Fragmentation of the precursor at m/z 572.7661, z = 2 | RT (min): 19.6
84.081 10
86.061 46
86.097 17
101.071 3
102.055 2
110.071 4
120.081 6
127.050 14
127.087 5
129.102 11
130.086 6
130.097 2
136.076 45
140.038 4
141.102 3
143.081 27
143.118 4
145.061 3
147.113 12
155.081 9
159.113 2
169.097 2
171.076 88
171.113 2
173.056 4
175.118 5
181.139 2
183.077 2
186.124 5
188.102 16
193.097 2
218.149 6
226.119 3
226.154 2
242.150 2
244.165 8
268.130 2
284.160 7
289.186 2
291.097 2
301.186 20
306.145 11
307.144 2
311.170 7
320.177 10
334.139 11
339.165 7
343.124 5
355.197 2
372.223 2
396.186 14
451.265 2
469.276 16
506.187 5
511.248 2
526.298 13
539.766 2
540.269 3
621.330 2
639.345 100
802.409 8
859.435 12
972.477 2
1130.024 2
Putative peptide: GDP[Oxidation]GYP[Oxidation]GPAGPK
Match confidence: fairly confident
Chemical formula: C50H73N13O18 | Monoisotopic mass: 1143.5197 Da | Error: -1.8 ppm | Share of listed intensity explained: 72% | Backbone bonds with an ion: 10 of 11 | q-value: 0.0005 | Protein match: Collagen alpha-3(VI) chain (COL6A3, P12111) | Order not shown by the fragments: G1-D2
Peak labels: 84.081 -> imm. K-NH3; 127.087 -> int GP-CO; 129.102 -> y1-H2O; 130.086 -> y1-NH3; 136.076 -> imm. Y; 141.102 -> int PA-CO; 143.081 -> int P[Oxidation]G-CO; 145.061 -> a2; 147.113 -> y1; 155.081 -> int GP; 169.097 -> int PA; 171.076 -> int P[Oxidation]G; 173.056 -> b2; 226.119 -> int GPA; 226.154 -> y2-H2O; 244.165 -> y2; 268.130 -> int P[Oxidation]GP; 284.160 -> y3-NH3; 301.186 -> y3; 320.177 -> y7²⁺; 334.139 -> int P[Oxidation]GY; 339.165 -> int P[Oxidation]GPA; 343.124 -> b4; 355.197 -> y4-NH3; 372.223 -> y4; 396.186 -> int P[Oxidation]GPAG; 469.276 -> y5; 506.187 -> b5; 526.298 -> y6; 639.345 -> y7; 802.409 -> y8; 859.435 -> y9; 972.477 -> y10

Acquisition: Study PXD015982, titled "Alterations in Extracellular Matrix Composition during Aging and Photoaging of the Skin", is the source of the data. This one is from Homo sapiens. The sample: material: skin, inner arm (sun-protected). The peptides come from proteins digested with trypsin. The data come from LTQ Orbitrap Velos.